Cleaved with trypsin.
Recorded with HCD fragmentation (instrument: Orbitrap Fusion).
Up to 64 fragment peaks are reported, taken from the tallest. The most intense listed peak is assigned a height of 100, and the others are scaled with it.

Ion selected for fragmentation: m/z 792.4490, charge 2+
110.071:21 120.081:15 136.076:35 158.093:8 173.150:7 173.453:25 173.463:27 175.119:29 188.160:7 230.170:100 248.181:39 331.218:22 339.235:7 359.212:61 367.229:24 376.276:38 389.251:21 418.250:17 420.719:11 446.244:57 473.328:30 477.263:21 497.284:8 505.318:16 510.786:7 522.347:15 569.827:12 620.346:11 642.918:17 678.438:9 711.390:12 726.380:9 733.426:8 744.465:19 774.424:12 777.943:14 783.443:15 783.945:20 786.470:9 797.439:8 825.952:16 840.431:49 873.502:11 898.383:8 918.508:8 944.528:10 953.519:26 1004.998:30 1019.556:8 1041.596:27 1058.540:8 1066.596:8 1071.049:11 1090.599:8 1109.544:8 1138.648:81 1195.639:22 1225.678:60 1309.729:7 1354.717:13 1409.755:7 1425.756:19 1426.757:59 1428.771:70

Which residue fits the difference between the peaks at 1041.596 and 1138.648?
That is a gap of 97.052, so it matches proline (P) (residue mass 97.053).

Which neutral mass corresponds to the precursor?
(m/z − 1.00728) × 2 = 1582.883 Da.

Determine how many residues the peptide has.
12 amino acid residues.

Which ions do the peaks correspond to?
158.093: y(1)-NH3, 175.119: y(1), 230.170: whole tag, 331.218: a(1), 359.212: b(1), 389.251: y(3), 418.250: a(2), 446.244: b(2), 569.827: y(10)²⁺, 711.390: b(5), 744.465: y(6), 783.443: p-H2O²⁺, 783.945: p-H2O²⁺ iso1, 840.431: b(6), 873.502: y(7), 944.528: y(8), 953.519: b(7), 1041.596: y(9), 1066.596: b(8), 1138.648: y(10), 1195.639: b(9), 1225.678: y(11), 1409.755: b(11)

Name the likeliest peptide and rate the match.
* [TMT6plex]-ESPPAEILELTR, probability 99%
Probable co-eluting peptide: [TMT6plex]-LK[TMT6plex]TIEIQATNALDEK[TMT6plex], charge 3, m/z 792.14; its peaks: 376.276: y(1), 505.318: y(2), 620.346: y(3), 733.426: y(4), 918.508: y(6), 1019.556: y(7), 1090.599: y(8)